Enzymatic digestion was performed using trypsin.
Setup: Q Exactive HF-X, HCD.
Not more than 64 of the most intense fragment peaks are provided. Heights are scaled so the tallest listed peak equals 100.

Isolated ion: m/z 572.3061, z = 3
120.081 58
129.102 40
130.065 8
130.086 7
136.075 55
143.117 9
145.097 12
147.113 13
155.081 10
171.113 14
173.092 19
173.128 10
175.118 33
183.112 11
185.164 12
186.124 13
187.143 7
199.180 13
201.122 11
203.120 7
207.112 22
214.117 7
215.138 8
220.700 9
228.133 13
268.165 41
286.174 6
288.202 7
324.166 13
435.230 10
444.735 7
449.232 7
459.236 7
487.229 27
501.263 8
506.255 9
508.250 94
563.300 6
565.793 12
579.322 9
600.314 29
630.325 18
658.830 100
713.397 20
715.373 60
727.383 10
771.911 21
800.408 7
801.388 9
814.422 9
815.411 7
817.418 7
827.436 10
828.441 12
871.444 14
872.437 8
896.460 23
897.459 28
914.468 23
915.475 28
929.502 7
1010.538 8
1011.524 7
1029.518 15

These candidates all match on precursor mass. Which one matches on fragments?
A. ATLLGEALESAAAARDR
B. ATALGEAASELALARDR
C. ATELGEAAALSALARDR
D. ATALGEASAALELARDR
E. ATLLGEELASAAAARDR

Candidate E. Series b and y, matched ions: 10 for A, 4 for B, 4 for C, 4 for D and 12 for E.

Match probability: 99%
What each peak is:
a2 145.097
b2-H2O 155.081
b2 173.092
y1 175.118
internal AAA 214.117
b3-H2O 268.165
b3 286.174
y9²⁺ 444.735
y11²⁺ 565.793
y12²⁺ 630.325
y13²⁺ 658.830
b15²⁺ 713.397
y14²⁺ 715.373
y15²⁺ 771.911
y8-NH3 800.408
y8 817.418
b8 827.436
y9-NH3 871.444